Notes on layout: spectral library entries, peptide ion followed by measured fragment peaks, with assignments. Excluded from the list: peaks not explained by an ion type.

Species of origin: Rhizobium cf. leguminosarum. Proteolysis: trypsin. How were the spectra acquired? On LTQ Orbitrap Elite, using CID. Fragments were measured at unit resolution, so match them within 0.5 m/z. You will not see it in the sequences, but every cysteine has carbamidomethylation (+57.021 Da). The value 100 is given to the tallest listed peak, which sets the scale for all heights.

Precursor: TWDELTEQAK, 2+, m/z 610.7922
259.99 17 <a2>
287.92 34 <b2>
329.08 3 <y3-NH3>
346.02 3 <y3>
403.02 11 <b3>
404.02 4 <b3 isotope>
475.14 14 <y4>
476.10 4 <y4 isotope>
514.03 4 <b4-H2O>
532.10 8 <b4>
560.26 5 <y9^2>
576.20 32 <y5>
577.18 8 <y5 isotope>
601.60 25 <prec-H2O^2>
627.16 5 <b5-H2O>
645.27 7 <b5>
689.34 17 <y6>
690.30 5 <y6 isotope>
728.28 10 <b6-H2O>
729.21 3 <b6-H2O isotope>
746.21 5 <b6>
818.36 21 <y7>
819.33 7 <y7 isotope>
915.38 7 <y8-H2O>
933.38 100 <y8>
934.38 43 <y8 isotope>
1074.35 5 <b9>
Confidence in the match: secure, 99%